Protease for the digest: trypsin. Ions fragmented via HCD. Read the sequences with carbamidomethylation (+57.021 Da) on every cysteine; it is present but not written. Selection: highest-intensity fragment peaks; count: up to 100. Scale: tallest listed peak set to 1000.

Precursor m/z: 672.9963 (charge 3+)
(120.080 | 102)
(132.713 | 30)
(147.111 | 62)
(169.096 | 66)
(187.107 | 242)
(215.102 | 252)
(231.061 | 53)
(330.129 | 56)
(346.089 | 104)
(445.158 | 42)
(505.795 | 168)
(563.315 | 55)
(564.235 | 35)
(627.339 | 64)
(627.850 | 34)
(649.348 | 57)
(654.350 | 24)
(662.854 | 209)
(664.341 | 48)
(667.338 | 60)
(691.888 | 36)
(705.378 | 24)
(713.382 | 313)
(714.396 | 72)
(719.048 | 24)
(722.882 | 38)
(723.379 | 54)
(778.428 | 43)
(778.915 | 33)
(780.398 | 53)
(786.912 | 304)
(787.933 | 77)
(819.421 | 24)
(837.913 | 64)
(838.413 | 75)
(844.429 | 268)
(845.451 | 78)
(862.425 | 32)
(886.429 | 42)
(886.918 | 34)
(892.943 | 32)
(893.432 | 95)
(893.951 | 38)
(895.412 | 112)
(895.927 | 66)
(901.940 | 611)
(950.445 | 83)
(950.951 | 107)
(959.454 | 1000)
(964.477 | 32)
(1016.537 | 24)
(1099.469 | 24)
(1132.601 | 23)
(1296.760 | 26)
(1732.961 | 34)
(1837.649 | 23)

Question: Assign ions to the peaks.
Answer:
| m/z | ion |
|---|---|
| 147.111 | y(1) +K |
| 505.795 | y(7)^2+ |
| 563.315 | y(8)^2+ +D |
| 627.339 | y(9)^2+ +Q |
| 662.854 | y(10)^2+ +A |
| 713.382 | y(11)^2+ +T |
| 786.912 | y(12)^2+ +F |
| 844.429 | y(13)^2+ +D |
| 901.940 | y(14)^2+ +D |
| 959.454 | y(15)^2+ +D |
| 215.102 | b(2) +VD |
| 330.129 | b(3) +D |
| 445.158 | b(4) +D |
| 654.350 | y(10)-17^2+ |
| 892.943 | y(14)-18^2+ |
| 893.432 | y(14)-17^2+ |
| 950.445 | y(15)-18^2+ |
| 950.951 | y(15)-17^2+ |
| 187.107 | a(2) |
| 231.061 | internal DD |
| 346.089 | internal DDD |
| 120.080 | immonium F |

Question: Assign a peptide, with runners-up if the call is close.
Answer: VDDDFTAQDYRLQFRK
Estimated probability: 99%

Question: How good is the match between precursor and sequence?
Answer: The calculated m/z equals 672.9973; accordingly, the error equals -1.5 ppm.

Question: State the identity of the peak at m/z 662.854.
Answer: The identity of the m/z 662.854 peak is y(10)^2+: the last 10 residues (AQDYRLQFRK), charge 2+.

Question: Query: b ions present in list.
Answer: b2, b3 and b4.

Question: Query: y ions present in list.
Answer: y1, y7, y8, y9, y10, y11, y12, y13, y14 and y15.